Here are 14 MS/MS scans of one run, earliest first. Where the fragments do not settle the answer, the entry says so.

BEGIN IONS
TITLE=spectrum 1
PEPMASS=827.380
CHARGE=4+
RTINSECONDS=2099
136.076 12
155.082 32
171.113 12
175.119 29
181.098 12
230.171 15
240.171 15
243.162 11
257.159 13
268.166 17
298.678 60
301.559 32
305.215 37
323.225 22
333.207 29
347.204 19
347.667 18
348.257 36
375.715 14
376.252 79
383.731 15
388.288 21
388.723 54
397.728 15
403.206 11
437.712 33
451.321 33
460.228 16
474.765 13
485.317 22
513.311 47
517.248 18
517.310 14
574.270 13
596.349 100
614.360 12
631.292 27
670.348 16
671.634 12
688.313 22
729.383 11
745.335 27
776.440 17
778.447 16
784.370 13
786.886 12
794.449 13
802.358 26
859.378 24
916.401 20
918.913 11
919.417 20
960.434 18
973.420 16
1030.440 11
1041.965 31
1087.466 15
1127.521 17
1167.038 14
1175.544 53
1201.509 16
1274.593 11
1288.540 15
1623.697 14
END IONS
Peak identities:
175.12  y1+ +R
403.21  y5+
460.23  y6+ +G
517.25  y7+ +G
574.27  y8+ +G
631.29  y9+ +G
688.31  y10+ +G
745.34  y11+ +G
802.36  y12+ +G
859.38  y13+ +G
916.40  y14+ +G
973.42  y15+ +G
1030.44  y16+ +G
1087.47  y17+ +G
1201.51  y19+ +GG
1288.54  y20+ +S
1623.70  y23+ +PTH
918.91  y25++ +GR
376.25  b1+ +(+304.21)-A
513.31  b2+ +H
257.16  b2++
614.36  b3+ +T
1167.04  b20++
596.35  b3-H2O+
298.68  b3-H2O++
347.20  b4-H2O++
794.45  b5-H3PO4+
397.73  b5-H3PO4++
437.71  b5-H2O++
474.77  b7-H3PO4++
348.26  a1+
485.32  a2+
155.08  int(PG)
171.11  int(GI)
268.17  int(PGI)
136.08  immonium Y
305.22  tag ion
919.42  y25++ iso1
Call: (+304.21)-AHTPT(+79.97)PGIYM(+15.99)GRPTHSGGGGGGGGGGGGGGGGGGR selected as M+1
Reliability: more likely than not
Other candidates: (+304.21)-AHT(+79.97)PTPGIYM(+15.99)GRPTHSGGGGGGGGGGGGGGGGGGR selected as M+1 (less likely)
The peaks do not settle the modification site.

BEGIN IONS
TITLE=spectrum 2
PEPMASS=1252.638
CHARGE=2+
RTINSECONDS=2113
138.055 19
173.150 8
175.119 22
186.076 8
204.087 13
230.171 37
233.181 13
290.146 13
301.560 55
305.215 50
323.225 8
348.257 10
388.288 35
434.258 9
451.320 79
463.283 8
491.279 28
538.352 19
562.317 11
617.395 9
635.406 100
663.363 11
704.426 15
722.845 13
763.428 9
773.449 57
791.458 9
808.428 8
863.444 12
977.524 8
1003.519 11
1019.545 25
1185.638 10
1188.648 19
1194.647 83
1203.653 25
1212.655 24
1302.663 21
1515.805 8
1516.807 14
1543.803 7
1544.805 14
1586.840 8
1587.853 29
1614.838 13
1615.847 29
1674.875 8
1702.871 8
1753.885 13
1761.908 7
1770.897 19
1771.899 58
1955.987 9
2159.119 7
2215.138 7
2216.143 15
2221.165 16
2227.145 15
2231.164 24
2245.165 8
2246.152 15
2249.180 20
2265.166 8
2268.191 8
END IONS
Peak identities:
451.32  y1+ +K(+304.21)
538.35  y2+ +S
635.41  y3+ +P
491.28  b2+ +(+304.21)-GE
562.32  b3+ +A
663.36  b4+ +T
863.44  b6+ +AE
1019.55  b7+ +R
1302.66  b10+ +PGE
1543.80  b13+ +AAV
1614.84  b14+ +A
617.40  y3-H2O+
704.43  y4-H3PO4+
791.46  y5-H3PO4+
1770.90  b16-H3PO4+
463.28  a2+
1515.81  a13+
1586.84  a14+
305.22  tag ion
1516.81  a13+ iso1
1544.81  b13+ iso1
1587.85  a14+ iso1
1615.85  b14+ iso1
1771.90  b16-H3PO4+ iso1
Call: (+304.21)-GEATAERPGEAAVASS(+79.97)PSK(+304.21) selected as M+1
Reliability: almost certain

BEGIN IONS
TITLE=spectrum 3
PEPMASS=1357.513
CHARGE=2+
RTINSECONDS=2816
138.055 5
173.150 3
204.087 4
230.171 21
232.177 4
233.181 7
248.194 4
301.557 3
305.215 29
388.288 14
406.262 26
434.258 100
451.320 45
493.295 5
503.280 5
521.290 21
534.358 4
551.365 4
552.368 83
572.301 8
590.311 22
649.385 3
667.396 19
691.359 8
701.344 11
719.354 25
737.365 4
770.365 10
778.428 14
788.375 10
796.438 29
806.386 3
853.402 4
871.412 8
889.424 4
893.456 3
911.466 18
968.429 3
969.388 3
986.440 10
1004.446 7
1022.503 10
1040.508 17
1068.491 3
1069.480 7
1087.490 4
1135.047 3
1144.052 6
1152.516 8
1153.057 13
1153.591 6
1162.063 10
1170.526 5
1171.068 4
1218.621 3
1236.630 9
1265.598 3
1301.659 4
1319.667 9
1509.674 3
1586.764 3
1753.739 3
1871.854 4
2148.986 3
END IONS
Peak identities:
451.32  y1+ +K(+304.21)
552.37  y2+ +T
667.40  y3+ +D
796.44  y4+ +E
911.47  y5+ +D
1040.51  y6+ +E
1153.59  y7+ +I
434.26  b1+ +(+304.21)-E
521.29  b2+ +S
737.37  b4+ +SE
534.36  y2-H2O+
649.39  y3-H2O+
778.43  y4-H2O+
893.46  y5-H2O+
1022.50  y6-H2O+
1236.63  y8-H3PO4+
503.28  b2-H2O+
590.31  b3-H2O+
719.35  b4-H2O+
806.39  b5-H3PO4+
406.26  a1+
493.30  a2+
305.22  tag ion
Call: (+304.21)-ESSES(+79.97)T(+79.97)NT(+79.97)T(+79.97)IEDEDTK(+304.21)
Reliability: highly likely

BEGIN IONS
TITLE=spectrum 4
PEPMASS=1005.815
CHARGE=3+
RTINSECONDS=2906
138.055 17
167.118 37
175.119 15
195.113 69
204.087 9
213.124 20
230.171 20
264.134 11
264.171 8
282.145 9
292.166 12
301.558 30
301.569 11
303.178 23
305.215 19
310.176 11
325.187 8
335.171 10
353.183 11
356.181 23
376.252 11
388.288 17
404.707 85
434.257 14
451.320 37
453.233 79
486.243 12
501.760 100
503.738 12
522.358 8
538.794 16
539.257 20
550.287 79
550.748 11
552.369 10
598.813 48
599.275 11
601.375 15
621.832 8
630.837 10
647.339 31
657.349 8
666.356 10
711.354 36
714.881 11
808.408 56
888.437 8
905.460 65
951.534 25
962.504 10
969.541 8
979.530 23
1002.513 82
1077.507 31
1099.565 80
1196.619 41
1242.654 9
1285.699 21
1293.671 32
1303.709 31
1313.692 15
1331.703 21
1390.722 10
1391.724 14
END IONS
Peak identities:
175.12  y1+ +R
303.18  y2+ +Q
550.75  y10++
599.28  y11++ +P
376.25  b1+ +(+304.21)-A
503.74  b6++
1077.51  b7+ +A
539.26  b7++
486.24  y5-H3PO4+
711.35  y7-H3PO4+
356.18  y7-H3PO4++
808.41  y8-H3PO4+
404.71  y8-H3PO4++
905.46  y9-H3PO4+
453.23  y9-H3PO4++
1002.51  y10-H3PO4+
501.76  y10-H3PO4++
1099.57  y11-H3PO4+
550.29  y11-H3PO4++
1196.62  y12-H3PO4+
598.81  y12-H3PO4++
1293.67  y13-H3PO4+
647.34  y13-H3PO4++
1390.72  y14-H3PO4+
601.38  b3-H3PO4+
979.53  b7-H3PO4+
538.79  b8-H3PO4++
630.84  b10-H3PO4++
1331.70  b11-H3PO4+
666.36  b11-H3PO4++
714.88  b12-H3PO4++
167.12  int(PP-CO)
195.11  int(PP)
264.13  int(PPS-H2O)
282.15  int(PPS)
292.17  int(PPP)
353.18  int(APPS)
305.22  tag ion
1391.72  y14-H3PO4+ iso1
Call: (+304.21)-ARS(+79.97)SYGAPPSAPPPPPPPPPQGGS(+79.97)QR selected as M+1
Reliability: more likely than not
Other candidates: (+304.21)-ARSS(+79.97)YGAPPSAPPPPPPPPPQGGS(+79.97)QR selected as M+1 (less likely)
The peaks do not settle the modification site.

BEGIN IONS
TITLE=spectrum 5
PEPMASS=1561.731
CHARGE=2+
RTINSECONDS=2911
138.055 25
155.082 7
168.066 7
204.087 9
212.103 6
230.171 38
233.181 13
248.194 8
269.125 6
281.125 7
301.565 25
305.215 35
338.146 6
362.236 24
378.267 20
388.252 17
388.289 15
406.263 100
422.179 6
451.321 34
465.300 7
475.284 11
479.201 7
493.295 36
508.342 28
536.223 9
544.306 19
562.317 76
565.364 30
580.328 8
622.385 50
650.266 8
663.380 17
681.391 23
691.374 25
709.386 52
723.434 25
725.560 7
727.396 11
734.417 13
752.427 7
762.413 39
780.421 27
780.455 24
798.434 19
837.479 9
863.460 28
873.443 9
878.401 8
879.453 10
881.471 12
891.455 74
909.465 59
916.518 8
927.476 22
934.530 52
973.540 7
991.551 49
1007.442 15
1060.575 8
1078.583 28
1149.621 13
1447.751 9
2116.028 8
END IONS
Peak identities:
451.32  y1+ +K(+304.21)
508.34  y2+ +G
565.36  y3+ +G
622.39  y4+ +G
723.43  y5+ +T
780.46  y6+ +G
837.48  y7+ +G
934.53  y8+ +P
991.55  y9+ +G
1078.58  y10+ +S
1149.62  y11+ +A
1447.75  y15+
406.26  b1+ +(+304.21)-T
493.30  b2+ +S
878.40  b5+ +S(+79.97)FA
1007.44  b6+ +E
916.52  y8-H2O+
973.54  y9-H2O+
1060.58  y10-H2O+
475.28  b2-H2O+
562.32  b3-H3PO4+
709.39  b4-H3PO4+
780.42  b5-H3PO4+
909.47  b6-H3PO4+
378.27  a1+
465.30  a2+
155.08  int(PG)
212.10  int(PGG)
269.13  int(PGGG)
305.22  tag ion
Call: (+304.21)-TSS(+79.97)FAEPGGGGGGGGGGPGGSASGPGGTGGGK(+304.21) selected as M+1
Reliability: more likely than not
Other candidates: (+304.21)-TS(+79.97)SFAEPGGGGGGGGGGPGGSASGPGGTGGGK(+304.21) selected as M+1 (less likely)
The peaks do not settle the modification site.

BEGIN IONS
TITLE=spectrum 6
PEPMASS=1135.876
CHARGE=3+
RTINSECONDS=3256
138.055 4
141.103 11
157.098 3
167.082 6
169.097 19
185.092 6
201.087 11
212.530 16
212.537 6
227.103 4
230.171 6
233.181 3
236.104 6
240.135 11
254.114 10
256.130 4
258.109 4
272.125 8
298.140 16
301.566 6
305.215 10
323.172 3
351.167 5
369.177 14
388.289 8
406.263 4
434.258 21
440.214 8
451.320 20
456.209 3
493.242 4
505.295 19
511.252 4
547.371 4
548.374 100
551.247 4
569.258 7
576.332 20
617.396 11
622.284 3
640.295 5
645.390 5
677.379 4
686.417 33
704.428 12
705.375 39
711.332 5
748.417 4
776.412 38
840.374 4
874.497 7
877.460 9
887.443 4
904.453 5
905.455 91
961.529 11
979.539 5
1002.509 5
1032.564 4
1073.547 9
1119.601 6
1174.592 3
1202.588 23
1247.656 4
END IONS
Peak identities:
451.32  y1+ +K(+304.21)
548.37  y2+ +P
434.26  b1+ +(+304.21)-E
505.30  b2+ +A
576.33  b3+ +A
705.38  b4+ +E
776.41  b5+ +A
905.46  b6+ +E
1002.51  b7+ +P
1073.55  b8+ +A
1202.59  b9+ +E
617.40  y3-H3PO4+
704.43  y4-H3PO4+
979.54  y7-H3PO4+
887.44  b6-H2O+
406.26  a1+
677.38  a4+
748.42  a5+
877.46  a6+
1174.59  a9+
141.10  int(PA-CO)
157.10  int(PS-CO)
167.08  int(PS-H2O)
169.10  int(PA)
185.09  int(PS)
201.09  int(AE)
227.10  int(EP)
240.14  int(PAA)
254.11  int(AAE-H2O)
256.13  int(SPA)
258.11  int(AEG)
272.13  int(AAE)
298.14  int(AEP)
369.18  int(AEPA)
440.21  int(PSSPA)
511.25  int(PSSPAA)
569.26  int(PAEPSS)
305.22  tag ion
Call: (+304.21)-EAAEAEPAEPSSPAAEAEGASASSTSS(+79.97)PK(+304.21) selected as M+1
Reliability: highly likely

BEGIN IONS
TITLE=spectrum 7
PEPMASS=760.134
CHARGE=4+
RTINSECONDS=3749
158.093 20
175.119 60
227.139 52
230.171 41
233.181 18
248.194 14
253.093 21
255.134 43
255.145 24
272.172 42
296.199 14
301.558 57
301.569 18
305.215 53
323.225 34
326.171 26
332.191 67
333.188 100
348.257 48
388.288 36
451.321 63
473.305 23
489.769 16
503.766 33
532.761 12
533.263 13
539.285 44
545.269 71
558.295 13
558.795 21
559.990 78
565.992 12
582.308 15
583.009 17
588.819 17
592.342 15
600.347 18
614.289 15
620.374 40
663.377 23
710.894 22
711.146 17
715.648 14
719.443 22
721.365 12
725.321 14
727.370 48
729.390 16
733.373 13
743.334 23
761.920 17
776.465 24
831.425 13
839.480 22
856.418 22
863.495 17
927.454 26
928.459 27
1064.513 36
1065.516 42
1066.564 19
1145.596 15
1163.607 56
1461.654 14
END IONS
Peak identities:
175.12  y1+ +R
333.19  y3+ +AS
545.27  y5+ +PD
663.38  b3+ +(+304.21)-RSD
332.19  b3++
503.77  b6++ +SQQ
539.29  b7++ +A
588.82  b8++ +V
831.43  b16+++
158.09  y1-NH3+
614.29  y6-H3PO4+
743.33  y7-H3PO4+
856.42  y8-H3PO4+
1066.56  y10-H3PO4+
1163.61  y11-H3PO4+
582.31  y11-H3PO4++
839.48  b10-H3PO4++
305.22  tag ion
Call: (+304.21)-RSDSQQAVK(+304.21)S(+79.97)PPLLES(+79.97)PDASR selected as M+1
Reliability: almost certain

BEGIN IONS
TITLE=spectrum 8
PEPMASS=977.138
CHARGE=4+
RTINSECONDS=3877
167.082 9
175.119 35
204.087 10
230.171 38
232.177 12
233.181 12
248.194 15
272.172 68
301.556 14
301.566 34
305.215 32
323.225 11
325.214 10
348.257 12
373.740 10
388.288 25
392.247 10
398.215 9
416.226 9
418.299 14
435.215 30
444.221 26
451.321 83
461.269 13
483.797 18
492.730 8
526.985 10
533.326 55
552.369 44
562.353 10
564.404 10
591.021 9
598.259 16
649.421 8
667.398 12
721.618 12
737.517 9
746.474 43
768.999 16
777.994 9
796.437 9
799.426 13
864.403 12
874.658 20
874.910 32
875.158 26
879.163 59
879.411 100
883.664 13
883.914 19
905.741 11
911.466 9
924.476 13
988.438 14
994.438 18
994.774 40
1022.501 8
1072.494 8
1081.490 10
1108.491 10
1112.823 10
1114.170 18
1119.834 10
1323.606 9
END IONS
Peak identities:
175.12  y1+ +R
272.17  y2+ +P
418.30  b1+ +(+304.21)-L
533.33  b2+ +D
799.43  b4+ +HE
398.22  y4-H3PO4+
435.22  y8-H3PO4++
492.73  y9-H3PO4++
305.22  tag ion
Call: (+304.21)-LDHELS(+79.97)LDRESEAGTGS(+79.97)S(+79.97)EHEDGEREGS(+79.97)PR
Reliability: less likely
Other candidates: (+304.21)-LDHELS(+79.97)LDRES(+79.97)EAGTGSS(+79.97)EHEDGEREGS(+79.97)PR (less likely); (+304.21)-LDHELS(+79.97)LDRES(+79.97)EAGTGS(+79.97)SEHEDGEREGS(+79.97)PR (less likely); (+304.21)-LDHELS(+79.97)LDRESEAGT(+79.97)GSS(+79.97)EHEDGEREGS(+79.97)PR (less likely)
The peaks do not settle the modification site.

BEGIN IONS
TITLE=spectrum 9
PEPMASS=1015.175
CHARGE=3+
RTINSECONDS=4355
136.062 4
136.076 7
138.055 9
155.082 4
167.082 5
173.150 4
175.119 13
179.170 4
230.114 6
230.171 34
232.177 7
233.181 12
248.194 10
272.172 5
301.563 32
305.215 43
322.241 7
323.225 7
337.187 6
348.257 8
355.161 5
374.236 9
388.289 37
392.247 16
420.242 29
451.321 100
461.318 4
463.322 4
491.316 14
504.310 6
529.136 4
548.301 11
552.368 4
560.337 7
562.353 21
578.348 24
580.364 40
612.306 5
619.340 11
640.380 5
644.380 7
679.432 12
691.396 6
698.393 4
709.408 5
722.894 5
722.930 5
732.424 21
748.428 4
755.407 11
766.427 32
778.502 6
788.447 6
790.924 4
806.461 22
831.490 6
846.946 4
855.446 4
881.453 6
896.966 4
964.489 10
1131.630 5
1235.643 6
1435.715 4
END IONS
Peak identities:
451.32  y1+ +K(+304.21)
580.36  y2+ +E
709.41  y3+ +E
766.43  y4+ +G
881.45  y5+ +D
420.24  b1+ +(+304.21)-D
548.30  b2+ +Q
619.34  b3+ +A
732.42  b4+ +L
640.38  b6++ +K(+304.21)D
755.41  b8++ +DD
790.92  b9++ +A
855.45  b10++ +E
562.35  y2-H2O+
691.40  y3-H2O+
964.49  y6-H2O+
1235.64  y9-H3PO4+
1435.72  y11-H3PO4+
896.97  b11-H3PO4++
392.25  a1+
305.22  tag ion
Call: (+304.21)-DQALK(+304.21)DDDAET(+79.97)GLTDGEEK(+304.21) selected as M+1
Reliability: about even
Other candidates: (+304.21)-DQALK(+304.21)DDDAETGLT(+79.97)DGEEK(+304.21) selected as M+1 (about even)
The peaks do not settle the modification site.

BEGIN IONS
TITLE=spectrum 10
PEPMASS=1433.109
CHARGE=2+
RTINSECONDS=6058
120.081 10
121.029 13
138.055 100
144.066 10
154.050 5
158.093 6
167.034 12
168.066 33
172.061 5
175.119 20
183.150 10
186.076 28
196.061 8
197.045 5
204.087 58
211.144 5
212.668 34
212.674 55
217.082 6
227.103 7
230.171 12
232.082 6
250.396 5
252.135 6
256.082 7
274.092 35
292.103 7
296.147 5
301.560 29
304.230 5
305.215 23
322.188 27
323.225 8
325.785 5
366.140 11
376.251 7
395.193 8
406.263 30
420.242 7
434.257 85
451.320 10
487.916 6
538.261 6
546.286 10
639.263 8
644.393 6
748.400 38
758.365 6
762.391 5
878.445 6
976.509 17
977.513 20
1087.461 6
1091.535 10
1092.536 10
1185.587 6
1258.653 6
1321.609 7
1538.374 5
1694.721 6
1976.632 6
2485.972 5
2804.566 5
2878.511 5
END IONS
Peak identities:
175.12  y1+ +R
322.19  y2+ +F
538.26  y4+ +SE
748.40  y6+ +PI
976.51  y8+ +VE
1091.54  y9+ +D
434.26  b1+ +(+304.21)-E
644.39  b3+ +PL
158.09  y1-NH3+
406.26  a1+
120.08  immonium F
305.22  tag ion
977.51  y8+ iso1
1092.54  y9+ iso1
Call: (+304.21)-EPLS(+79.97)DEDEEDNDDVEPISEFR selected as M+2
Reliability: more likely than not
Other candidates: (+304.21)-EPLS(+79.97)DEDEEDN(+0.98)DDVEPISEFR selected as M+1 (less likely)
Deamidation and a 13C precursor both add about 1 Da.

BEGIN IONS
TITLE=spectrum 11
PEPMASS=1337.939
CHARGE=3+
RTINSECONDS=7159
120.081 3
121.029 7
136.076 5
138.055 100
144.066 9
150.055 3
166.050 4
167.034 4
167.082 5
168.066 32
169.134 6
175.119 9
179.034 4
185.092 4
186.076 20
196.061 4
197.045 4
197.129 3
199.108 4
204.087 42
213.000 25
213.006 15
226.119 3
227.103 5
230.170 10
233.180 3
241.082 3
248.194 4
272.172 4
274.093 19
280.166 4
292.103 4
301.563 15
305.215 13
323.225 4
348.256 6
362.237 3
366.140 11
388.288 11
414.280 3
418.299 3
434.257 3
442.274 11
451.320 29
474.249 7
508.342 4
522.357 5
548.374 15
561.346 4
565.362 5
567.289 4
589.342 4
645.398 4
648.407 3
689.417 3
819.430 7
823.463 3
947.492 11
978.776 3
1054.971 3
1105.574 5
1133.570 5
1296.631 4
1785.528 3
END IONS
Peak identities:
451.32  y1+ +K(+304.21)
508.34  y2+ +G
565.36  y3+ +G
823.46  y7+
442.27  b1+ +(+304.21)-H
589.34  b2+ +F
819.43  b4+ +TE
947.49  b5+ +Q
474.25  b5++
1133.57  b6+ +W
567.29  b6++
1296.63  b7+ +Y
414.28  a1+
561.35  a2+
1105.57  a6+
120.08  immonium F
136.08  immonium Y
305.22  tag ion
Call: (+304.21)-HFTEQWYPVTLPTGSGGSGGM(+15.99)GS(+79.97)GGGGGS(+79.97)GGGSGGK(+304.21) selected as M+2
Reliability: less likely
Other candidates: (+304.21)-HFTEQWYPVTLPTGSGGS(+79.97)GGM(+15.99)GSGGGGGS(+79.97)GGGSGGK(+304.21) selected as M+2 (less likely); (+304.21)-HFTEQWYPVTLPTGS(+79.97)GGSGGM(+15.99)GSGGGGGS(+79.97)GGGSGGK(+304.21) selected as M+2 (less likely); (+304.21)-HFTEQWYPVT(+79.97)LPTGSGGSGGM(+15.99)GSGGGGGS(+79.97)GGGSGGK(+304.21) selected as M+2 (less likely)
The peaks do not settle the modification site.

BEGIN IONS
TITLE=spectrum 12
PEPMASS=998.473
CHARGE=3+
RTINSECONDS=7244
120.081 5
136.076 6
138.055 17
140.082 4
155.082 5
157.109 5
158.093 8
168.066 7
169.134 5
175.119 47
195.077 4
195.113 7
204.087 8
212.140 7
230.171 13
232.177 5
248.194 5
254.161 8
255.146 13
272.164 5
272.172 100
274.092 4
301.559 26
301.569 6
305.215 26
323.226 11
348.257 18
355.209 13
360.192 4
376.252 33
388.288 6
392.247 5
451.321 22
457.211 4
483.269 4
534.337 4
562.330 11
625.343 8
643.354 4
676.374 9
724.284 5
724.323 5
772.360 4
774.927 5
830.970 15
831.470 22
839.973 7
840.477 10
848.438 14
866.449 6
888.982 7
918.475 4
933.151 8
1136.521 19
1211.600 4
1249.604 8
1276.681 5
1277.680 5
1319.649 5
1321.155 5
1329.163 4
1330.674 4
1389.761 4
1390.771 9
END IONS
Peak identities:
175.12  y1+ +R
272.17  y2+ +P
376.25  b1+ +(+304.21)-A
562.33  b2+ +W
676.37  b3+ +N
1136.52  b7+
1249.60  b8+ +L
157.11  y1-H2O+
158.09  y1-NH3+
254.16  y2-H2O+
255.15  y2-NH3+
355.21  y3-H3PO4+
483.27  y4-H3PO4+
625.34  y6-H3PO4+
866.45  y9-H3PO4+
348.26  a1+
534.34  a2+
155.08  int(PG)
136.08  immonium Y
305.22  tag ion
Call: (+304.21)-AWNTEDDLPVY(+79.97)LARPGSAAQT(+79.97)PR selected as M+1
Reliability: highly likely
Other candidates: (+304.21)-AWNTEDDLPVYLARPGS(+79.97)AAQT(+79.97)PR selected as M+1 (less likely)
The peaks do not settle the modification site.

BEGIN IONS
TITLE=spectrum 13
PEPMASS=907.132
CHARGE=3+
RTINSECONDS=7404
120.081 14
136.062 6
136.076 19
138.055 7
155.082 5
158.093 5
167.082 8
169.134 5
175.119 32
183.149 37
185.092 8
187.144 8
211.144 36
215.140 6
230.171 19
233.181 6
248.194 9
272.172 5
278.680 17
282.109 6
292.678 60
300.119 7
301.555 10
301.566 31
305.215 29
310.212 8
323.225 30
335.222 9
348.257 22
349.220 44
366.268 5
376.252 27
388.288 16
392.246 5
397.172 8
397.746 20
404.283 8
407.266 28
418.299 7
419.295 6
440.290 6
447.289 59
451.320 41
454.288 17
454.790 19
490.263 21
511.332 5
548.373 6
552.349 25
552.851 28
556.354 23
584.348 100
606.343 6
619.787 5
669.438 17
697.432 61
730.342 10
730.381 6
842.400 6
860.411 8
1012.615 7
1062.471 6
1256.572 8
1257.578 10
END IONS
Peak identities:
175.12  y1+ +R
490.26  y4+ +LSD
376.25  b1+ +(+304.21)-A
447.29  b2+ +A
584.35  b3+ +H
292.68  b3++
697.43  b4+ +L
349.22  b4++
397.75  b5++ +P
454.29  b6++ +L
158.09  y1-NH3+
860.41  y8-H3PO4+
1062.47  y10-H3PO4+
1256.57  y12-H3PO4+
552.35  b8-H2O++
348.26  a1+
419.30  a2+
556.35  a3+
669.44  a4+
167.08  int(PS-H2O)
183.15  int(LP-CO)
185.09  int(PS)
187.14  int(LT-CO)
211.14  int(LP)
215.14  int(LT)
282.11  int(PSD-H2O)
300.12  int(PSD)
397.17  int(PPSD)
305.22  tag ion
454.79  b6++ iso1
552.85  b8-H2O++ iso1
1257.58  y12-H3PO4+ iso1
Call: (+304.21)-AAHLPLLTIEPPSDS(+79.97)SVDLSDR selected as M+2
Reliability: about even
Other candidates: (+304.21)-AAHLPLLTIEPPSDSS(+79.97)VDLSDR selected as M+2 (less likely); (+304.21)-AAHLPLLT(+79.97)IEPPSDSSVDLSDR selected as M+2 (less likely)
The peaks do not settle the modification site.

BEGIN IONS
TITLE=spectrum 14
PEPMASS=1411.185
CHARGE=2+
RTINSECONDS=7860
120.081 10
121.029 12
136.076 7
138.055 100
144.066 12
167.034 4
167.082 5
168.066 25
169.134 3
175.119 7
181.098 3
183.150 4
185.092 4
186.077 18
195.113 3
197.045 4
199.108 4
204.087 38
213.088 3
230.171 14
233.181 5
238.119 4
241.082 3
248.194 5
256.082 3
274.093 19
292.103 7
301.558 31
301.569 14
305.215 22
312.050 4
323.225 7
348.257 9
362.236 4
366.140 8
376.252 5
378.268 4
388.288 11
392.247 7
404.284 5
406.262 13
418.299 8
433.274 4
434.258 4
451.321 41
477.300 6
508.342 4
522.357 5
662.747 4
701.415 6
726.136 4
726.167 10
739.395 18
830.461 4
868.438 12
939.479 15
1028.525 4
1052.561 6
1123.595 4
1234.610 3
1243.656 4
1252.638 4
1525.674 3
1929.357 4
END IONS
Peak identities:
451.32  y1+ +K(+304.21)
701.42  y3+ +SY
830.46  y4+ +E
406.26  b1+ +(+304.21)-T
477.30  b2+ +A
739.40  b4+ +FD
868.44  b5+ +E
939.48  b6+ +A
1052.56  b7+ +I
1123.60  b8+ +A
1252.64  b9+ +E
1028.53  y6-H3PO4+
378.27  a1+
120.08  immonium F
136.08  immonium Y
305.22  tag ion
Call: (+304.21)-TAFDEAIAELDTLS(+79.97)EESYK(+304.21) selected as M+1
Reliability: more likely than not
Other candidates: (+304.21)-TAFDEAIAELDT(+79.97)LSEESYK(+304.21) selected as M+1 (less likely)
The peaks do not settle the modification site.

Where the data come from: The sample derives from Mus musculus. Experimental condition: material: brain. The sample was digested using trypsin. Instrument = Q Exactive HF; fragmentation = HCD.